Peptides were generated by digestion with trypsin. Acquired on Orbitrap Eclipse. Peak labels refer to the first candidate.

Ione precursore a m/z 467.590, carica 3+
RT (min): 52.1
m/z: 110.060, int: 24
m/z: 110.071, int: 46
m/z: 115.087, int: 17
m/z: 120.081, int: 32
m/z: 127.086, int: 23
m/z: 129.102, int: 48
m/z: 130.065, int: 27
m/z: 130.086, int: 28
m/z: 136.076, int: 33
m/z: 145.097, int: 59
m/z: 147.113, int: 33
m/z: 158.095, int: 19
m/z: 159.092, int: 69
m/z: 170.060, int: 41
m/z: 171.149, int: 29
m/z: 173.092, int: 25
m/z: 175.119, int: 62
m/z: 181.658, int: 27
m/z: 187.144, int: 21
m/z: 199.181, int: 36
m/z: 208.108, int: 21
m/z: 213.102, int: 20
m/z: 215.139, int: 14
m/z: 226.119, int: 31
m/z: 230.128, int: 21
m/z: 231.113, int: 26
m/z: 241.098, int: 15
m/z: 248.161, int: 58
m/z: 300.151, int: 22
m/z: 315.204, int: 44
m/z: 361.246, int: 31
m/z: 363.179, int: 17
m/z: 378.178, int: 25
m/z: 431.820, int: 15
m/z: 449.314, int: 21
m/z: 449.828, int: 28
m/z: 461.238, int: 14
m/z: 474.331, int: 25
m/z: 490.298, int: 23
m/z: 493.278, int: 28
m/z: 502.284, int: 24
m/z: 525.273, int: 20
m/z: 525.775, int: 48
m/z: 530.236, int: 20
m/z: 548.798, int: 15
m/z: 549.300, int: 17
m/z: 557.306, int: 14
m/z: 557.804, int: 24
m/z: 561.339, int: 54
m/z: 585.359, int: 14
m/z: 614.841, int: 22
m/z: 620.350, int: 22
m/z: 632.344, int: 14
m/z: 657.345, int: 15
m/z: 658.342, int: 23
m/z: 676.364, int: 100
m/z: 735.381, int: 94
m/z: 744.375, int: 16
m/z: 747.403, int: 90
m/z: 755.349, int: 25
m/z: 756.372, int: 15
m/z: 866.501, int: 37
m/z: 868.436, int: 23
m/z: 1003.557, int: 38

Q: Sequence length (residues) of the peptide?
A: Its length is 12 residues.

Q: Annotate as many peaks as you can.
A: 147.113 y(1) | 248.161 y(2) | 361.246 y(3) | 474.331 y(4) | 866.501 y(7) | 1003.557 y(8) | 502.284 y(8)(2+) | 614.841 y(10)(2+) | 173.092 b(2) | 129.102 y(1)-18 | 130.086 y(1)-17 | 585.359 y(5)-17 | 493.278 y(8)-18(2+) | 557.306 y(9)-18(2+) | 557.804 y(9)-17(2+) | 145.097 a(2) | 363.179 internal PQH | 530.236 internal QHTY | 755.349 internal PQHTYQ | 110.071 imm H | 136.076 imm Y

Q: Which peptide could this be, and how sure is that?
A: ATPQHTYQILTK, confident

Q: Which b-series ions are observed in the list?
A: b2.